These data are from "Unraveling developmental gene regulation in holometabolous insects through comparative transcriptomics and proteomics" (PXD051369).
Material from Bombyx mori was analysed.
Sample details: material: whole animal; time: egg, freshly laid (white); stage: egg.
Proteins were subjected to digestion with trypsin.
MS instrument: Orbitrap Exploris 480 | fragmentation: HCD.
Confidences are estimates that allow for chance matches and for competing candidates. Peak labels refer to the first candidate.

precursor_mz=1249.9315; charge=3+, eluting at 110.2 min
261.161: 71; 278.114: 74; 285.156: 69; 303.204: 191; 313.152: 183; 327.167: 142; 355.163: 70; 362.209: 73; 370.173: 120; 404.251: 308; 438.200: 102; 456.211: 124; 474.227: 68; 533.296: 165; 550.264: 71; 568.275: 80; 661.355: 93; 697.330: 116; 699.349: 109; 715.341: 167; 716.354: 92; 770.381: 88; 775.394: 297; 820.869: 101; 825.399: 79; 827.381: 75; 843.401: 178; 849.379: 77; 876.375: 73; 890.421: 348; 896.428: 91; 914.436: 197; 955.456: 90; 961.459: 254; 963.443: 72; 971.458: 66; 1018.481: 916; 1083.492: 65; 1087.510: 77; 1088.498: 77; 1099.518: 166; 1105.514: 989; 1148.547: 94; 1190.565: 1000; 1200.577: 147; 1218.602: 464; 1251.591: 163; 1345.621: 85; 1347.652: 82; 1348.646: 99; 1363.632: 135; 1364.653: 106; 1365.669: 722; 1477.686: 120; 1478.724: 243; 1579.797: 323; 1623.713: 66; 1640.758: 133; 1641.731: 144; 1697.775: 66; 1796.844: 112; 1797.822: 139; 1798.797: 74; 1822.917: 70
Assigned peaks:
1105.514 → y11
1018.481 → y10
1365.669 → y13
1218.602 → y12
890.421 → y8
1579.797 → y15
404.251 → y4
775.394 → y7
961.459 → y9
914.436 → b10
303.204 → y3
313.152 → b4
843.401 → b9
715.341 → b8
1099.518 → b12
533.296 → y5
1200.577 → b13
327.167 → internal AGPT
1363.632 → b14
1640.758 → b16
370.173 → b5
1477.686 → b15
697.330 → b8-H2O
1796.844 → b18
1348.646 → y13-NH3
661.355 → y6
896.428 → b10-H2O
1345.621 → b14-H2O
1347.652 → y13-H2O
568.275 → b7
825.399 → b9-H2O
1087.510 → y11-H2O
1088.498 → y11-NH3
278.114 → internal YN
362.209 → internal TIF
261.161 → internal IF
550.264 → b7-H2O
1822.917 → y18
285.156 → a4
1623.713 → b16-NH3
971.458 → b11
1697.775 → b17
Candidates, best first:
- GSPAGPTFQAGQTYNYGVEGSVTIFLSGADNQETGVK: 99%
Modified residues: none; Theoretical neutral mass: 3746.7700 Da; Intensity explained: 72%; Bonds covered: 27 of 36; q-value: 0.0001; Order taken from the database: G1-A4, P6-T7, G20-V22, T23-I24, G35-K37